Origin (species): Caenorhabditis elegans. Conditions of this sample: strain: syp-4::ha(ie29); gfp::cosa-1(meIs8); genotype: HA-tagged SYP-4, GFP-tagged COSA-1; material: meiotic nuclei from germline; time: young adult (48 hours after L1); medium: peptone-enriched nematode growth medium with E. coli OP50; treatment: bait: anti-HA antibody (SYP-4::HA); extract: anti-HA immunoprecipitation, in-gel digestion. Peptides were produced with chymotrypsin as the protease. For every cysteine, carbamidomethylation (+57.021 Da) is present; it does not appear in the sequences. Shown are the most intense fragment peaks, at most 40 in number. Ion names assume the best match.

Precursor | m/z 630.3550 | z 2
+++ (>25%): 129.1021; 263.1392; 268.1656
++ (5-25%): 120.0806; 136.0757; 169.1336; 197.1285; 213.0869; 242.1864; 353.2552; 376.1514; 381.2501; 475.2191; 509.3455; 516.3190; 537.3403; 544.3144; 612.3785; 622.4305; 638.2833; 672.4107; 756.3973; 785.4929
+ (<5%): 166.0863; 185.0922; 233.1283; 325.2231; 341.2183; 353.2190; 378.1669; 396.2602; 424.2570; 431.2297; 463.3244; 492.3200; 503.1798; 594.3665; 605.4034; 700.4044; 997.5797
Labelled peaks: 166.0863 (y1), 263.1392 (y2), 378.1669 (y3), 475.2191 (y4), 638.2833 (y5), 242.1864 (b2), 509.3455 (b5), 622.4305 (b6), 785.4929 (b7), 997.5797 (b9), 492.3200 (b5-NH3), 605.4034 (b6-NH3), 169.1336 (int. PV-CO), 185.0922 (int. PD-CO), 197.1285 (int. PV), 213.0869 (int. PD), 268.1656 (int. PVA), 325.2231 (int. KPV), 376.1514 (int. YPD), 381.2501 (int. PVAI), 396.2602 (int. KPVA), 544.3144 (int. PVAIY), 120.0806 (imm F), 136.0757 (imm Y)
Rank 1: LKPVAIYPDPF
Probability: 99%
Chemical formula: C63H94N12O15; Monoisotopic mass: 1258.6962 Da; Precursor error: -0.6 ppm; Cleavages seen: 7 of 10; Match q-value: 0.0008; Measured neutral mass: 1258.695 Da; Order not fixed by the main ion series: L1-K2, P3-A5